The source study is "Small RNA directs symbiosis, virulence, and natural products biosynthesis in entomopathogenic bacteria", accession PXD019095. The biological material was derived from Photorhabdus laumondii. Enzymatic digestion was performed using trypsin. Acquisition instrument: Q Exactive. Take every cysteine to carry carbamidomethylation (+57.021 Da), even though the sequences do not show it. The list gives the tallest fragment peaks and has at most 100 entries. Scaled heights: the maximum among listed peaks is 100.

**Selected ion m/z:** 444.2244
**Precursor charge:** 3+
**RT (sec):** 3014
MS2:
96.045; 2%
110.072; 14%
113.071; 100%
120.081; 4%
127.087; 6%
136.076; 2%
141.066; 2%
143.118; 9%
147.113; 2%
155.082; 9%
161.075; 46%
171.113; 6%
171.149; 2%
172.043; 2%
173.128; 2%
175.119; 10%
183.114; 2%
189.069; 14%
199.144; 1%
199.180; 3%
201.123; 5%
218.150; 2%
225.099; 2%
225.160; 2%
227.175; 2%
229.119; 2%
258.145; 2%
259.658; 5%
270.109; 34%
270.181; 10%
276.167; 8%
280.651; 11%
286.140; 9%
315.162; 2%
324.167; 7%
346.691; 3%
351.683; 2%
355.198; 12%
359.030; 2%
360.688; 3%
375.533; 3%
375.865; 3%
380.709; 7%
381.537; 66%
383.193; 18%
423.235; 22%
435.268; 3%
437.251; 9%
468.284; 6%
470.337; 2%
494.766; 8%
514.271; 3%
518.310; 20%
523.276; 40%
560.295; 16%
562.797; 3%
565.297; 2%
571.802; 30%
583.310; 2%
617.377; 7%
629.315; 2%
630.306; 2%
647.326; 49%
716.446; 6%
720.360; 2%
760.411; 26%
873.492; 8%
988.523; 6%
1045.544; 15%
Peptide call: GMPGDLLSHFTR [0.99]
Modified residues: none; Explained intensity: 70%; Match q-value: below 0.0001; Measured neutral mass: 1329.651 Da
Peak identities: imm H = 110.072; imm F = 120.081; internal PG-CO = 127.087; internal PG = 155.082; a2 = 161.075; internal LS-CO = 173.128; y1 = 175.119; internal LS-H2O = 183.114; b2 = 189.069; internal LL-CO = 199.180; internal LS = 201.123; internal SH = 225.099; internal LL = 227.175; internal DL = 229.119; internal PGD = 270.109; y2 = 276.167; y4 2+ = 280.651; internal GDL = 286.140; y5-H2O 2+ = 315.162; y5 2+ = 324.167; y6 2+ = 380.709; y10 3+ = 381.537; internal PGDL = 383.193; y3 = 423.235; y7 2+ = 437.251; y8 2+ = 494.766; y9-H2O 2+ = 514.271; y9 2+ = 523.276; y4 = 560.295; y10-H2O 2+ = 562.797; y10 2+ = 571.802; internal PGDLLS = 583.310; y5-H2O = 629.315; y5-NH3 = 630.306; y5 = 647.326; y6 = 760.411; y7 = 873.492; y8 = 988.523; y9 = 1045.544